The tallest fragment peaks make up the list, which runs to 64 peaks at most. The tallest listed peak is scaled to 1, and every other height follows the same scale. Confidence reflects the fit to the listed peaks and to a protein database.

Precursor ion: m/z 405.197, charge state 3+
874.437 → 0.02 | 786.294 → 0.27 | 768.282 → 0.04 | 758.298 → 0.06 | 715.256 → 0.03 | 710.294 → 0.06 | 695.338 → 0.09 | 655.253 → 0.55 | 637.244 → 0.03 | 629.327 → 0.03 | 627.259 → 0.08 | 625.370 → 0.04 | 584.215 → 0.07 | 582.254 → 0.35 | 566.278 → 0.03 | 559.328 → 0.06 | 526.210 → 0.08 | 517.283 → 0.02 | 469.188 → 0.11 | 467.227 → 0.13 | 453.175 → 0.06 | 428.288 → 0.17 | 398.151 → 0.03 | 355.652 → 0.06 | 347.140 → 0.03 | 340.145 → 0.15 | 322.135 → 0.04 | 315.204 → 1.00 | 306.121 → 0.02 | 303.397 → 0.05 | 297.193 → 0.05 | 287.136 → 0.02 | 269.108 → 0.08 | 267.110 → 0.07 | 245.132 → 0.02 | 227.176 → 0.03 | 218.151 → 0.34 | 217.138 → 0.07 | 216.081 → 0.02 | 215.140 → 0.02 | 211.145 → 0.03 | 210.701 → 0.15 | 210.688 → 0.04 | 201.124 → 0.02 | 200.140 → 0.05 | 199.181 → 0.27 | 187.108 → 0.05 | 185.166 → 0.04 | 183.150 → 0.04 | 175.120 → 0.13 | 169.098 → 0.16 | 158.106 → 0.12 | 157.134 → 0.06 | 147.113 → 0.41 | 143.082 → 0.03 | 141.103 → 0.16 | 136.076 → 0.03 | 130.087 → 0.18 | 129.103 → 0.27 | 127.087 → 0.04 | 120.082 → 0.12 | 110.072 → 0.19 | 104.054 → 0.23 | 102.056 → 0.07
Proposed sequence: AMHEGEMLPAK [99%]
Modifications: none
Calculated mass: 1212.5631 Da
Bond coverage: 8 of 10
Peak identities: 147.113 -> y1+, 218.151 -> y2+, 315.204 -> y3+, 158.106 -> y3++, 428.288 -> y4+, 559.328 -> y5+, 874.437 -> y8+, 340.145 -> b3+, 469.188 -> b4+, 526.210 -> b5+, 655.253 -> b6+, 786.294 -> b7+, 129.103 -> y1-H2O+, 130.087 -> y1-NH3+, 200.140 -> y2-H2O+, 201.124 -> y2-NH3+, 297.193 -> y3-H2O+, 322.135 -> b3-H2O+, 637.244 -> b6-H2O+, 768.282 -> b7-H2O+, 627.259 -> a6+, 758.298 -> a7+, 141.103 -> PA-CO internal, 169.098 -> PA internal, 183.150 -> LP-CO internal, 211.145 -> LP internal, 217.138 -> ML-CO internal, 245.132 -> ML internal, 267.110 -> HE internal, 269.108 -> MH internal, 398.151 -> MHE internal, 453.175 -> HEGE internal, 102.056 -> E immonium, 104.054 -> M immonium, 110.072 -> H immonium

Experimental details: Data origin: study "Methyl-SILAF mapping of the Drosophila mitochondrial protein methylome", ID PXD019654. Sample: Drosophila melanogaster. The protease here was trypsin. Spectra were acquired by HCD fragmentation.